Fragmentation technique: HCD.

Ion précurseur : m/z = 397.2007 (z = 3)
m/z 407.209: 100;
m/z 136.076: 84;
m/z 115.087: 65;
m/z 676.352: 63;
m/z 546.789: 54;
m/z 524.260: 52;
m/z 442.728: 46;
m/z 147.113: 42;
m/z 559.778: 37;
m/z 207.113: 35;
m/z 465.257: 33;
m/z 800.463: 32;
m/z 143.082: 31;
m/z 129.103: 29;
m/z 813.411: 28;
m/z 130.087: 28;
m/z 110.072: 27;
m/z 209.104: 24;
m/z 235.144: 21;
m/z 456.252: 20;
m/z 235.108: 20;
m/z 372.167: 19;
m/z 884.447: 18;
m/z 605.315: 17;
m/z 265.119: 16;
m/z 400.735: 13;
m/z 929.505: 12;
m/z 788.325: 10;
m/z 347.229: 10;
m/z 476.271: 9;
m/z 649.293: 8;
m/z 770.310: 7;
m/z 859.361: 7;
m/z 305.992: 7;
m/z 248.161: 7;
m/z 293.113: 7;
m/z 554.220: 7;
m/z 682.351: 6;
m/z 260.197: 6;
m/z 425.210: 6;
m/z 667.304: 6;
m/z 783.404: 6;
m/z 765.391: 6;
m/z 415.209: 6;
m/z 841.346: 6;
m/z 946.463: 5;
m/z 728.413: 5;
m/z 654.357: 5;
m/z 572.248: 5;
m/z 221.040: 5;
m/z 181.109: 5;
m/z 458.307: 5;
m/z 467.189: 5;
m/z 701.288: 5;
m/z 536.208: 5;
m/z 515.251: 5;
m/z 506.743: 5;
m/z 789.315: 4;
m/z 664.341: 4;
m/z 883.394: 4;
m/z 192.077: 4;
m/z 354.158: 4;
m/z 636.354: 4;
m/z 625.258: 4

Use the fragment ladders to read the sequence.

Precursor record: m/z 397.2007 | charge 3+ | neutral mass 1188.580 Da.

y ions in order from the C-terminus, measured from water plus a proton (19.018):
y1 147.113: +128.095 = K
y2 260.197: +113.084 = L/I
y3 347.229: +87.032 = S
y4 476.271: +129.042 = E
y5 605.315: +129.044 = E
y6 676.352: +71.037 = A
y7 813.411: +137.059 = H
y8 884.447: +71.036 = A
Delta (MH+ - last y): 305.14 = residues not identified by this step

Sequence with mass gaps: <gap 305.14>AHAEESLK. L = Leu or Ile.

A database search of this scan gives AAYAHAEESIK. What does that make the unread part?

305.14 Da is AAY, whose residues add up to 305.138.
Total: 1188.578 Da calculated, 1188.580 Da from the precursor.

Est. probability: 99%
Peak identities: 147.113 = y1 +K | 260.197 = y2 +I | 347.229 = y3 +S | 476.271 = y4 +E | 605.315 = y5 +E | 676.352 = y6 +A | 813.411 = y7 +H | 407.209 = y7++ | 884.447 = y8 +A | 442.728 = y8++ | 524.260 = y9++ +Y | 559.778 = y10++ +A | 143.082 = b2 +AA | 129.103 = y1-H2O | 130.087 = y1-NH3 | 515.251 = y9-H2O++ | 115.087 = a2 | 181.109 = int. AH-CO | 207.113 = int. AY-CO | 209.104 = int. AH | 235.108 = int. AY | 372.167 = int. YAH | 467.189 = int. HAEE | 110.072 = H immonium | 136.076 = Y immonium